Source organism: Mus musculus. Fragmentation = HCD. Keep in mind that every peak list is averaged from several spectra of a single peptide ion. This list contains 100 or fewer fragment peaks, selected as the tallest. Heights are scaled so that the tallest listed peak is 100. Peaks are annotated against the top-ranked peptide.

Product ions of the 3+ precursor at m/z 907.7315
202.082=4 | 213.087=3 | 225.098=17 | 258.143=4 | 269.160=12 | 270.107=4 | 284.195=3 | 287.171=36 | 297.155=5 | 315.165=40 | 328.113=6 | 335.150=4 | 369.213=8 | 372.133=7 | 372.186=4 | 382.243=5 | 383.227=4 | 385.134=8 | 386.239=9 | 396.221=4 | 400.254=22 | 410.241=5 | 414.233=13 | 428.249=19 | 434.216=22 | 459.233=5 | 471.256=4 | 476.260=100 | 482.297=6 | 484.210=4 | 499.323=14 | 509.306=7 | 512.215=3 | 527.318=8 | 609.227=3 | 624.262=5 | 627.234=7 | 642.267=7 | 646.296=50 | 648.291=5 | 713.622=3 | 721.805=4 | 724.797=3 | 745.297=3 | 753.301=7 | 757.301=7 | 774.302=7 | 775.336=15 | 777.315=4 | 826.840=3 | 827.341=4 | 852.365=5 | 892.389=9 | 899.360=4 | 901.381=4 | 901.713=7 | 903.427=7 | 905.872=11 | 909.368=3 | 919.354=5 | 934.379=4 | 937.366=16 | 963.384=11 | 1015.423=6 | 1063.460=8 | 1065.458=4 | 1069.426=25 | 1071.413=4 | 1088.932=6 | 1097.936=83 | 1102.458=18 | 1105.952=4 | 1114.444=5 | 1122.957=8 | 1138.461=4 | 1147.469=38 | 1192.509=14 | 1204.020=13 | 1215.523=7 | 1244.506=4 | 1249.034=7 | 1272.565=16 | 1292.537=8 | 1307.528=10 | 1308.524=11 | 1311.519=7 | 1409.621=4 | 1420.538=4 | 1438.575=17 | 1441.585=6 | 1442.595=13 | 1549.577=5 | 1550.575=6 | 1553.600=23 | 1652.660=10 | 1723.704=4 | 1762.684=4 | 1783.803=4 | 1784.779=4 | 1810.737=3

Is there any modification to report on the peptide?
Affirmative: carbamidomethylation on C18 and carbamidomethylation on C24.

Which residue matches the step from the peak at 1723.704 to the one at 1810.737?
A difference of 87.033 is observed; it matches serine (S), residue mass 87.032.

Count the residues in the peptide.
The peptide is 25 residues long.

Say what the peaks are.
{"y2": 335.15, "y3": 434.22, "y5": 646.30, "y6": 775.34, "y7": 903.43, "y8": 1063.46, "y9": 1192.51, "y10": 1307.53, "y11": 1438.58, "y12": 1553.60, "y13": 1652.66, "y13(2+)": 826.84, "y14": 1723.70, "y15": 1810.74, "y15(2+)": 905.87, "y16(2+)": 963.38, "y18(2+)": 1069.43, "y19(2+)": 1097.94, "y20(2+)": 1147.47, "y21(2+)": 1204.02, "b3": 202.08, "b4": 315.17, "b5": 428.25, "b6": 527.32, "y19-H2O(2+)": 1088.93, "y20-H2O(2+)": 1138.46, "b4-H2O": 297.16, "b5-H2O": 410.24, "b6-H2O": 509.31, "a4": 287.17, "a5": 400.25, "a6": 499.32, "int PD": 213.09, "int KE": 258.14, "int GPD": 270.11, "int GII": 284.20, "int PDD": 328.11, "int GPDD": 385.13, "y13(2+) isotope": 827.34, "y10 isotope": 1308.52}

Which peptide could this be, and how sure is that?
1) GSGIIVGPDDSAVDMDEC[Carbamidomethyl]KEPDVC[Carbamidomethyl]R (confidence 99%)